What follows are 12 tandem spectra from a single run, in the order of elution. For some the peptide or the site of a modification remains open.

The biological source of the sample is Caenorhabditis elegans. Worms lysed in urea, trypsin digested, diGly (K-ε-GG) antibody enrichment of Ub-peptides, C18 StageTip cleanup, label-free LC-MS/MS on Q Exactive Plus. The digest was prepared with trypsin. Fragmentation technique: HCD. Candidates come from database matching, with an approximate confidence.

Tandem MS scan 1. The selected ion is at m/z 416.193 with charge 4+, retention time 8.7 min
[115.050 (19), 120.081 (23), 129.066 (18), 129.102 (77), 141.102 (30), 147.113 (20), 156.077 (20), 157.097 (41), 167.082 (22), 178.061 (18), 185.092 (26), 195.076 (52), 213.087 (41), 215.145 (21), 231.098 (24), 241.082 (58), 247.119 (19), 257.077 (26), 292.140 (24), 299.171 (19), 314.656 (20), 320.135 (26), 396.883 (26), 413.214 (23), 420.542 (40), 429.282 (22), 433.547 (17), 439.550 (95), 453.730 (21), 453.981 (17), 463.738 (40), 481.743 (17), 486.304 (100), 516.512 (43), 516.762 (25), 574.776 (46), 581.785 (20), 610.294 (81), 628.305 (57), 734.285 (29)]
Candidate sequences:
1) EESPAADHSHDPK(gg)K - 0.98
PTMs: a diglycine remnant of ubiquitin on K13
Elemental formula: C68H104N22O27
Theoretical neutral mass: 1660.7441 Da
Intensity explained: 40%
Bonds covered: 7 of 13
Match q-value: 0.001
Species: Caenorhabditis elegans
Peak identities:
m/z 129.102: y1-H2O
m/z 147.113: y1
m/z 231.098: a2
m/z 241.082: b2-H2O
m/z 413.214: y6²⁺
m/z 439.550: y11³⁺
m/z 481.743: y7²⁺
m/z 486.304: y3
m/z 574.776: y9²⁺
m/z 610.294: y10²⁺

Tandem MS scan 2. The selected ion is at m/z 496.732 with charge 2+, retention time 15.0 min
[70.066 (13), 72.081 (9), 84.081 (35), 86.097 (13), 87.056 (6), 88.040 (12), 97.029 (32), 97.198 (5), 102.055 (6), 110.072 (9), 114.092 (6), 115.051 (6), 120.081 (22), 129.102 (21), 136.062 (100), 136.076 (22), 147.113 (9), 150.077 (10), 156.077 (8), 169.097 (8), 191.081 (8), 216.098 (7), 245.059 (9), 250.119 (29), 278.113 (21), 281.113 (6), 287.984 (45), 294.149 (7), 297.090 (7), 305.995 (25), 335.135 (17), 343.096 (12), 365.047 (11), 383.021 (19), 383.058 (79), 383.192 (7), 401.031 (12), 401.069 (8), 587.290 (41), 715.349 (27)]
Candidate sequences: unassigned

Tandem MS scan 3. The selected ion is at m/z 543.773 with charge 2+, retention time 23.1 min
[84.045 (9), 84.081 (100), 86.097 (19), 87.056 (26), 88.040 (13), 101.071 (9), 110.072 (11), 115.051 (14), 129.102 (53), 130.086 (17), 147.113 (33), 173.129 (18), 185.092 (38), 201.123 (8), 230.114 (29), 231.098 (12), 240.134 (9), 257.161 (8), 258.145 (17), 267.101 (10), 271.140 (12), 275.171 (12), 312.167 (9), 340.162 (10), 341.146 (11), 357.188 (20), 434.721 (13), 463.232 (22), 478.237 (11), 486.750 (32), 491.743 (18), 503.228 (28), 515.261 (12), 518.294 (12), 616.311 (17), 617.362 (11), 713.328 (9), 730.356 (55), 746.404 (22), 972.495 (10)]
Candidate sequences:
1) NK(gg)NLC(nem)QK - 0.99
PTMs: a diglycine remnant of ubiquitin on K2 and N-ethylmaleimide on C5
Elemental formula: C44H75N15O15S
Theoretical neutral mass: 1085.5288 Da
Intensity explained: 62%
Bonds covered: 6 of 6
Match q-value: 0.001
Species: Caenorhabditis elegans
Peak identities:
m/z 84.045: imm Q-NH3
m/z 84.081: imm K-NH3
m/z 86.097: imm L/I
m/z 87.056: a1
m/z 101.071: imm Q
m/z 129.102: y1-H2O
m/z 130.086: y1-NH3
m/z 147.113: y1
m/z 257.161: y2-H2O
m/z 258.145: y2-NH3
m/z 275.171: y2
m/z 340.162: b2-NH3
m/z 357.188: b2
m/z 478.237: y6-NH3²⁺
m/z 486.750: y6²⁺
m/z 503.228: y3
m/z 616.311: y4
m/z 713.328: y5-NH3
m/z 730.356: y5
m/z 972.495: y6

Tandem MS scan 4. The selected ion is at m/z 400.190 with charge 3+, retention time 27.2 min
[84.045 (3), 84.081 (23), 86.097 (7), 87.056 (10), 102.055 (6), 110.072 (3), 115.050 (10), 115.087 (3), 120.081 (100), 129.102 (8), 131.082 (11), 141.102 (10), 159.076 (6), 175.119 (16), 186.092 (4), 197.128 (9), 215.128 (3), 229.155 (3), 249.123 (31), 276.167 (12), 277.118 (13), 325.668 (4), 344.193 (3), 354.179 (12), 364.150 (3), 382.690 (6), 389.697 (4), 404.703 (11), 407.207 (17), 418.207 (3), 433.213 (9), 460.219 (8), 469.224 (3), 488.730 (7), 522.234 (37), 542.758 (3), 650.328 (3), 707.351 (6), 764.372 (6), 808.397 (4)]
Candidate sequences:
1) FESAK(gg)DMTR - 0.95
PTMs: a diglycine remnant of ubiquitin on K5
Elemental formula: C49H79N15O18S
Theoretical neutral mass: 1197.5448 Da
Intensity explained: 61%
Bonds covered: 7 of 8
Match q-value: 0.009
Species: Caenorhabditis elegans
Peak identities:
m/z 84.045: imm E-H2O
m/z 102.055: imm E
m/z 120.081: imm F
m/z 131.082: SA-CO internal
m/z 159.076: SA internal
m/z 175.119: y1
m/z 249.123: a2
m/z 276.167: y2
m/z 277.118: b2
m/z 364.150: b3
m/z 382.690: y5²⁺
m/z 407.207: y3
m/z 418.207: y6²⁺
m/z 522.234: y4
m/z 764.372: y5

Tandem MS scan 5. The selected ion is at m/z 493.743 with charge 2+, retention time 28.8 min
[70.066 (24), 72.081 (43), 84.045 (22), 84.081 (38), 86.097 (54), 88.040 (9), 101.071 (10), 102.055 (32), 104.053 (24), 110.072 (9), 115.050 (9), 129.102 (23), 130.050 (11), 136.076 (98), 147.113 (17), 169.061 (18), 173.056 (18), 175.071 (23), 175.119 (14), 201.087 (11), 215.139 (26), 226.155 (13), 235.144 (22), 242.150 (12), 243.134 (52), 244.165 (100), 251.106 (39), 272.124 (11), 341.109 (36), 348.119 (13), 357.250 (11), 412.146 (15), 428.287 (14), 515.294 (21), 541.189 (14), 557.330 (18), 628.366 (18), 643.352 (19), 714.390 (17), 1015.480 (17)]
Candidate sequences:
1) EGGDAEALPK - 0.99
PTMs: none
Elemental formula: C41H67N11O17
Theoretical neutral mass: 985.4716 Da
Intensity explained: 49%
Bonds covered: 6 of 9
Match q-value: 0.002
Peak identities:
m/z 70.066: imm P
m/z 84.045: imm E-H2O
m/z 84.081: imm K-NH3
m/z 86.097: imm L/I
m/z 88.040: imm D
m/z 102.055: a1
m/z 129.102: y1-H2O
m/z 147.113: y1
m/z 169.061: b2-H2O
m/z 226.155: y2-H2O
m/z 244.165: y2
m/z 272.124: AEA internal
m/z 341.109: b4-H2O
m/z 357.250: y3
m/z 412.146: b5-H2O
m/z 428.287: y4
m/z 541.189: b6-H2O
m/z 557.330: y5
m/z 628.366: y6

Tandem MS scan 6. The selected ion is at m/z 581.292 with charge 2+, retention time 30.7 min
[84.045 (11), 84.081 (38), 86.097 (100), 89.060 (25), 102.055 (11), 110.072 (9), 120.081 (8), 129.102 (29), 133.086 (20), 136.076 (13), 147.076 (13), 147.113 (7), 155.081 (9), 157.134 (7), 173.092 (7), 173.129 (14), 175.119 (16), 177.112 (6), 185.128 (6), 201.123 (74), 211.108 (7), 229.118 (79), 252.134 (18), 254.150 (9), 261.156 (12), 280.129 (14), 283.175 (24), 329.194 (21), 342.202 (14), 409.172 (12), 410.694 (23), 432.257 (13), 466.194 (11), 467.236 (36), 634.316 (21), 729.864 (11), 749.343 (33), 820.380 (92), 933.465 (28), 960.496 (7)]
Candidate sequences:
1) DLIADSDKER - 0.95
PTMs: none
Elemental formula: C47H80N14O20
Theoretical neutral mass: 1160.5673 Da
Intensity explained: 67%
Bonds covered: 6 of 9
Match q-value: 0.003
Species: Caenorhabditis elegans
Peak identities:
m/z 84.045: imm E-H2O
m/z 84.081: imm K-NH3
m/z 86.097: imm L/I
m/z 102.055: imm E
m/z 157.134: IA-CO internal
m/z 175.119: y1
m/z 185.128: IA internal
m/z 201.123: a2
m/z 211.108: b2-H2O
m/z 229.118: b2
m/z 342.202: b3
m/z 410.694: y7²⁺
m/z 432.257: y3
m/z 467.236: y8²⁺
m/z 634.316: y5
m/z 749.343: y6
m/z 820.380: y7
m/z 933.465: y8

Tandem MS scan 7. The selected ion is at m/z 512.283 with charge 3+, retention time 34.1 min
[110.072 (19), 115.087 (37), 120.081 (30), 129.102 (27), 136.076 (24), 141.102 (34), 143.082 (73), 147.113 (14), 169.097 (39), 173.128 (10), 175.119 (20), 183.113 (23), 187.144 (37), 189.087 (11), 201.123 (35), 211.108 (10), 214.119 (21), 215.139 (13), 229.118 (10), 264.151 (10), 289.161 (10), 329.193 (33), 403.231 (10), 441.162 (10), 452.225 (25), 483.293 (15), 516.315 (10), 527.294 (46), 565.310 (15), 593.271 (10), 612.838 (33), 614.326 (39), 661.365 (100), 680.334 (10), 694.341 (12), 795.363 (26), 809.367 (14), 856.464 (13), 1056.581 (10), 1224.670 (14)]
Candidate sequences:
1) AAAPPASLK(gg)SPTPGR - 0.99
PTMs: a diglycine remnant of ubiquitin on K9
Elemental formula: C66H111N21O21
Theoretical neutral mass: 1533.8263 Da
Intensity explained: 62%
Bonds covered: 9 of 14
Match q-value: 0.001
Species: Caenorhabditis elegans
Peak identities:
m/z 115.087: a2
m/z 141.102: AP-CO internal
m/z 143.082: b2
m/z 169.097: AP internal
m/z 173.128: SL-CO internal
m/z 175.119: y1
m/z 183.113: SL-H2O internal
m/z 201.123: SL internal
m/z 214.119: b3
m/z 264.151: y5²⁺
m/z 329.193: y3
m/z 527.294: y5
m/z 612.838: y11²⁺
m/z 614.326: y6
m/z 661.365: y12²⁺
m/z 856.464: y7
m/z 1056.581: y9
m/z 1224.670: y11

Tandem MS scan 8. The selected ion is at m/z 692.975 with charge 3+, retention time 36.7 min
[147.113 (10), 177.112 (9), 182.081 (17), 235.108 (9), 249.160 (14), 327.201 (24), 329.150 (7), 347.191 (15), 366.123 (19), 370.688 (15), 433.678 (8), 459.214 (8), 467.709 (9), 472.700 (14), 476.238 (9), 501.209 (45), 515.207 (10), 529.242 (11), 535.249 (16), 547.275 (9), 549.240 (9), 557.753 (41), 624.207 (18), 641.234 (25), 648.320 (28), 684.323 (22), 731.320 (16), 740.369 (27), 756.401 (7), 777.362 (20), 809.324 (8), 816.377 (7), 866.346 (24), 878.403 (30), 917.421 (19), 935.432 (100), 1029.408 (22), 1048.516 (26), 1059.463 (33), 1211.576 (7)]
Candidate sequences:
1) HC(nem)EEK(gg)YLGTETAEAEK - 0.99
PTMs: N-ethylmaleimide on C2 and a diglycine remnant of ubiquitin on K5
Elemental formula: C87H133N23O34S
Theoretical neutral mass: 2075.9106 Da
Intensity explained: 51%
Bonds covered: 12 of 15
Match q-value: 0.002
Species: Caenorhabditis elegans
Peak identities:
m/z 147.113: y1
m/z 347.191: y3
m/z 366.123: b2
m/z 433.678: b5²⁺
m/z 476.238: y4
m/z 515.207: b6²⁺
m/z 535.249: EK(gg)Y internal
m/z 547.275: y5
m/z 624.207: b4
m/z 648.320: y6
m/z 777.362: y7
m/z 866.346: b5
m/z 878.403: y8
m/z 917.421: y9-H2O
m/z 935.432: y9
m/z 1029.408: b6
m/z 1048.516: y10
m/z 1211.576: y11

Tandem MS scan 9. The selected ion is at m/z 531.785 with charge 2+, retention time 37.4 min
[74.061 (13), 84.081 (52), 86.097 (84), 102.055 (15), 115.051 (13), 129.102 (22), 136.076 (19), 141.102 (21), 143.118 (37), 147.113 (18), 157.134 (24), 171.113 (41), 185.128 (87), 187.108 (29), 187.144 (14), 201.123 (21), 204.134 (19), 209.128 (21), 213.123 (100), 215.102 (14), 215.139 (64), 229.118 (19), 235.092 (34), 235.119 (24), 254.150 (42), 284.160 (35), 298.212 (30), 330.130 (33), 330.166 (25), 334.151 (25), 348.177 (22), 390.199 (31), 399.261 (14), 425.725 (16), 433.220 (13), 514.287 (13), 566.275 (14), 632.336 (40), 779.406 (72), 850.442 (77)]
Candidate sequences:
1) (ac)-AVAFK(gg)NEK - 0.75
2) none of these - 0.25
Peak identities:
m/z 84.081: imm K-NH3
m/z 102.055: imm E
m/z 129.102: y1-H2O
m/z 147.113: y1
m/z 185.128: a2
m/z 213.123: b2
m/z 284.160: b3
m/z 390.199: y3
m/z 425.725: y6²⁺
m/z 632.336: y4
m/z 779.406: y5
m/z 850.442: y6

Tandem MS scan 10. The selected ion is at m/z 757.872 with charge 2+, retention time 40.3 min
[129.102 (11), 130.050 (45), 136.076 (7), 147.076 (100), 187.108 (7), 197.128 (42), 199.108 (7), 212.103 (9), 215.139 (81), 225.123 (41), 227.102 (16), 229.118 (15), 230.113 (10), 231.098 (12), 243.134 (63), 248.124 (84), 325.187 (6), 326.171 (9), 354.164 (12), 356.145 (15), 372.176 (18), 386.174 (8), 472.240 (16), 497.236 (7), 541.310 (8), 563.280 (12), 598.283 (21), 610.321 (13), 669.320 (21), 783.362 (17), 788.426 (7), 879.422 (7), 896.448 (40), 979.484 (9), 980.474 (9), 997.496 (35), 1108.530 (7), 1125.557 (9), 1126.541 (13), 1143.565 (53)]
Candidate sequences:
1) ELEPEEK(gg)ANLTQ - 0.90
PTMs: a diglycine remnant of ubiquitin on K7
Elemental formula: C63H103N17O26
Theoretical neutral mass: 1513.7260 Da
Intensity explained: 72%
Bonds covered: 5 of 11
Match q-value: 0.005
Species: Caenorhabditis elegans
Peak identities:
m/z 130.050: y1-NH3
m/z 147.076: y1
m/z 199.108: EP-CO internal
m/z 215.139: a2
m/z 225.123: b2-H2O
m/z 227.102: EP internal
m/z 230.113: y2-H2O
m/z 231.098: y2-NH3
m/z 243.134: b2
m/z 248.124: y2
m/z 354.164: b3-H2O
m/z 356.145: EPE internal
m/z 372.176: b3
m/z 541.310: K(gg)ANL internal
m/z 563.280: y9-H2O²⁺
m/z 598.283: PEEK(gg) internal
m/z 669.320: PEEK(gg)A internal
m/z 783.362: PEEK(gg)AN internal
m/z 788.426: y6
m/z 1125.557: y9-H2O
m/z 1126.541: y9-NH3
m/z 1143.565: y9

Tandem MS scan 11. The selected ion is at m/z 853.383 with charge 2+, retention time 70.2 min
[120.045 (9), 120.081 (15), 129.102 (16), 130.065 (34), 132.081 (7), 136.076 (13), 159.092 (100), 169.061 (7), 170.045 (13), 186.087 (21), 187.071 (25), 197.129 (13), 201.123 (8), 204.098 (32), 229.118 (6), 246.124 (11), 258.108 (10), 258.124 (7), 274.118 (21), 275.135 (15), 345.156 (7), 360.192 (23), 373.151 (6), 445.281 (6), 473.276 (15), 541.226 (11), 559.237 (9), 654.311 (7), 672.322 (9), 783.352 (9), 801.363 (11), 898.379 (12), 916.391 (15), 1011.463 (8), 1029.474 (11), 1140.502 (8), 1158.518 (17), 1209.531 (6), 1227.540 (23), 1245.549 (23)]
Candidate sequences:
1) EADKDLEDLESWANA - 0.99
PTMs: none
Elemental formula: C72H108N18O30
Theoretical neutral mass: 1704.7479 Da
Intensity explained: 70%
Bonds covered: 9 of 14
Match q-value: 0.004
Species: Caenorhabditis elegans
Peak identities:
m/z 159.092: imm W
m/z 186.087: y2-H2O
m/z 187.071: y2-NH3
m/z 201.123: DL-CO internal
m/z 204.098: y2
m/z 229.118: DL internal
m/z 246.124: SW-CO internal
m/z 258.108: y3-NH3
m/z 258.124: WA internal
m/z 274.118: SW internal
m/z 275.135: y3
m/z 345.156: SWA internal
m/z 541.226: b5-H2O
m/z 559.237: b5
m/z 654.311: b6-H2O
m/z 672.322: b6
m/z 783.352: b7-H2O
m/z 801.363: b7
m/z 898.379: b8-H2O
m/z 916.391: b8
m/z 1011.463: b9-H2O
m/z 1029.474: b9
m/z 1140.502: b10-H2O
m/z 1158.518: b10
m/z 1227.540: b11-H2O
m/z 1245.549: b11

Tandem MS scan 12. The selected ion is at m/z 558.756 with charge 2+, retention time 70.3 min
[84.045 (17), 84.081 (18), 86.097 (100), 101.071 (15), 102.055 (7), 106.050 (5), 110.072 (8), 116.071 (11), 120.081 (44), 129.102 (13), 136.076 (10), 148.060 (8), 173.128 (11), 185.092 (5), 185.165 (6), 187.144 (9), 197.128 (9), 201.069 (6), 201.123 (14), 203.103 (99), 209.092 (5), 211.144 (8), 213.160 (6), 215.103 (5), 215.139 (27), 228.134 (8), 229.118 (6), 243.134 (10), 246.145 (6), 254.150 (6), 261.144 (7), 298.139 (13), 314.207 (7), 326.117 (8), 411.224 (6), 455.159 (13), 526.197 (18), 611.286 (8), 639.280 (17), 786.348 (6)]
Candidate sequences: unassigned